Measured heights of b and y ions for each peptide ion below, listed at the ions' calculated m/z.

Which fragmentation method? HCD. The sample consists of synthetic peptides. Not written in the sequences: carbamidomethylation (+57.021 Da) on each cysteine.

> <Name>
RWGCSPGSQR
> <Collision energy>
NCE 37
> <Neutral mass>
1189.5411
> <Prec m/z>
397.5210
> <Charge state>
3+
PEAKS
(172.097, 1) "b2++"
(175.119, 57) "y1+"
(272.646, 22) "y5++"
(303.178, 8) "y2+"
(343.188, 13) "b2+"
(390.210, 16) "y3+"
(400.209, 43) "b3+"
(447.231, 100) "y4+"
(544.284, 93) "y5+"
(560.240, 27) "b4+"
(631.316, 6) "y6+"
(647.272, 9) "b5+"

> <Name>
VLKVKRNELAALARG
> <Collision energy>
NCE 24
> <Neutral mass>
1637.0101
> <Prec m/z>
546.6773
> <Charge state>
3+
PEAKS
(213.160, 15) "b2+"
(303.178, 3) "y3+"
(341.255, 4) "b3+"
(416.262, 4) "y4+"
(440.323, 8) "b4+"
(484.306, 7) "b8++"
(487.299, 12) "y5+"
(535.807, 12) "y10++"
(540.848, 39) "b9++"
(558.336, 23) "y6+"
(576.367, 10) "b10++"
(599.854, 32) "y11++"
(611.885, 6) "b11++"
(649.389, 67) "y12++"
(668.427, 6) "b12++"
(671.420, 8) "y7+"
(713.436, 100) "y13++"
(769.978, 5) "y14++"

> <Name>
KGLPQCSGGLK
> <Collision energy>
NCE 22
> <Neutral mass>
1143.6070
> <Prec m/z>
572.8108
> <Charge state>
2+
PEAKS
(147.113, 24) "y1+"
(186.124, 6) "b2+"
(299.208, 53) "b3+"
(396.261, 3) "b4+"
(423.711, 20) "y8++"
(461.272, 5) "y5+"
(480.253, 9) "y9++"
(508.763, 3) "y10++"
(524.319, 3) "b5+"
(621.302, 7) "y6+"
(684.350, 3) "b6+"
(749.361, 5) "y7+"
(846.414, 100) "y8+"
(885.425, 10) "b9+"
(959.498, 5) "y9+"
(998.509, 33) "b10+"
(1016.519, 70) "y10+"

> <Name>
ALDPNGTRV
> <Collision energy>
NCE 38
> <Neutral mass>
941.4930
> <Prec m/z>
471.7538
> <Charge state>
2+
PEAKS
(118.086, 1) "y1+"
(185.128, 28) "b2+"
(274.187, 2) "y2+"
(300.155, 6) "b3+"
(322.180, 18) "y6++"
(375.235, 3) "y3+"
(379.693, 1) "y7++"
(432.257, 20) "y4+"
(546.299, 35) "y5+"
(643.352, 100) "y6+"
(758.379, 10) "y7+"
(871.463, 1) "y8+"

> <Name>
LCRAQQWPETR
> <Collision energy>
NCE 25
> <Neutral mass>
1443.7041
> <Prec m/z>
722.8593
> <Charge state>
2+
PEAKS
(175.119, 18) "y1+"
(274.122, 4) "b2+"
(276.167, 100) "y2+"
(430.223, 6) "b3+"
(501.260, 3) "b4+"
(502.262, 17) "y4+"
(585.280, 3) "b9++"
(586.302, 3) "y9++"
(629.319, 8) "b5+"
(688.341, 10) "y5+"
(757.377, 7) "b6+"
(816.400, 3) "y6+"
(943.457, 19) "b7+"
(944.458, 14) "y7+"
(1015.496, 12) "y8+"
(1169.552, 64) "b9+"
(1270.600, 7) "b10+"

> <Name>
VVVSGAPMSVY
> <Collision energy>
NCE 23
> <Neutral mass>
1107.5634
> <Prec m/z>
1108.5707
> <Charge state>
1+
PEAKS
(199.144, 1) "b2+"
(298.213, 1) "b3+"
(368.182, 1) "y3+"
(385.245, 1) "b4+"
(442.266, 1) "b5+"
(513.303, 22) "b6+"
(596.275, 100) "y5+"
(610.356, 3) "b7+"
(667.312, 6) "y6+"
(724.333, 5) "y7+"
(741.396, 11) "b8+"
(811.365, 10) "y8+"
(828.428, 17) "b9+"
(910.434, 9) "y9+"
(927.497, 29) "b10+"
(1009.502, 1) "y10+"

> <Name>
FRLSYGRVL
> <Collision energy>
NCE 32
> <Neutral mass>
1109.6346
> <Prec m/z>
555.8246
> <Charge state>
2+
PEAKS
(132.102, 14) "y1+"
(231.170, 15) "y2+"
(304.177, 30) "b2+"
(304.182, 30) "y5++"
(362.692, 1) "b6++"
(387.271, 2) "y3+"
(417.261, 4) "b3+"
(440.743, 99) "b7++"
(444.293, 15) "y4+"
(482.290, 9) "y8++"
(490.277, 16) "b8++"
(504.293, 10) "b4+"
(607.356, 22) "y5+"
(667.356, 15) "b5+"
(694.388, 67) "y6+"
(724.378, 15) "b6+"
(807.472, 100) "y7+"